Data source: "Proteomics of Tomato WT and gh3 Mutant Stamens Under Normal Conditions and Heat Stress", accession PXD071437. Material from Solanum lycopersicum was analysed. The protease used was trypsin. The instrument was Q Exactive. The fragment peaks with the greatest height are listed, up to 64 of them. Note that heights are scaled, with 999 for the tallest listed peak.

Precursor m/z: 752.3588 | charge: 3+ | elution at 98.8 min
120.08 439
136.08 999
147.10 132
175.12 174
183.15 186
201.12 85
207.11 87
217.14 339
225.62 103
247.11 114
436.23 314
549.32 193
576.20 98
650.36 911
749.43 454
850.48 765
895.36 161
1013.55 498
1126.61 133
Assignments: 175.12 (y1 +R), 436.23 (y3 +FN), 549.32 (y4 +L), 650.36 (y5 +T), 749.43 (y6 +V), 850.48 (y7 +T), 1013.55 (y8 +Y), 895.36 (b7), 217.14 (a2), 201.12 (int TV), 120.08 (immonium F), 136.08 (immonium Y)
Putative IDs:
1. MLYEDNEYALYTVTLFNR, 99%
Mods: none
Formula: C103H151N23O32S
Calculated monoisotopic mass: 2254.0616 Da
Share of listed intensity explained: 86%
Bond coverage: 8 of 17
Species: Solanum lycopersicum